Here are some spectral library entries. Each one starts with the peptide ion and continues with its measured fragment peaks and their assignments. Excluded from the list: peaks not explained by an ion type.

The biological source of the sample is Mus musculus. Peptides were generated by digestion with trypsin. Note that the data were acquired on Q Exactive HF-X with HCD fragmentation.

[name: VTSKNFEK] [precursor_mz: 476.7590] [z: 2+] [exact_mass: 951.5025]
72.08: 87 [imm(V)]
74.06: 8 [imm(T)]
84.04: 9 [imm(E-H2O)]
84.08: 41 [imm(K-NH3)]
129.10: 100 [y1-H2O]
130.09: 21 [y1-NH3]
147.11: 33 [y1]
173.13: 45 [a2]
201.12: 25 [b2]
376.70: 8 [y6^2]
427.23: 42 [y7^2]
537.26: 14 [y4]
665.36: 4 [y5]
734.38: 3 [y6-H2O]
752.40: 33 [y6]
853.44: 24 [y7]
Confidence: almost certain